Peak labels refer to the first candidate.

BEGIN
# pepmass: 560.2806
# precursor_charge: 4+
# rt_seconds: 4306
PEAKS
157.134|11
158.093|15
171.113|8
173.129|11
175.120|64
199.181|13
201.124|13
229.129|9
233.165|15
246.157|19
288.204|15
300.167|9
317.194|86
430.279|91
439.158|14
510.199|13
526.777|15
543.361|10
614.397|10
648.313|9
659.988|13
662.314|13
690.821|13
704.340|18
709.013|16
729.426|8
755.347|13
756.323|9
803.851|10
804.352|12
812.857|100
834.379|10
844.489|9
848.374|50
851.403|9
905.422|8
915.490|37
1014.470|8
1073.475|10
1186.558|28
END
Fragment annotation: {"175.12": "y1+", "246.16": "y2+", "317.19": "y3+", "430.28": "y4+", "543.36": "y5+", "614.40": "y6+", "729.43": "y7+", "915.49": "y9+", "526.78": "y10++", "659.99": "y18+++", "709.01": "y19+++", "704.34": "b6+", "851.40": "b7+", "1014.47": "b8+", "1186.56": "b10+", "662.31": "b11++", "690.82": "b12++", "755.35": "b13++", "812.86": "b14++", "848.37": "b15++", "158.09": "y1-NH3+", "229.13": "y2-NH3+", "300.17": "y3-NH3+", "834.38": "b7-NH3+", "803.85": "b14-H2O++", "804.35": "b14-NH3++", "233.17": "a2+", "439.16": "int. HGED"}
Hits:
1. LFDRGDFYTAHGEDALLAAR (confidence 99%)
Modifications: none
Molecular formula: C100H148N28O31
Mass error: +3.0 ppm
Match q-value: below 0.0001
Protein match: DNA mismatch repair protein Msh2 (MSH2, P43246)
Protein positions: 36-55
Taxon: Homo sapiens

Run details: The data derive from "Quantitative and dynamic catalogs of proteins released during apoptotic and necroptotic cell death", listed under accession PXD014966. The sample is from Homo sapiens. Experimental condition: time: 7 h; method: label-free. Digestion enzyme: trypsin. Peptides were fragmented with HCD.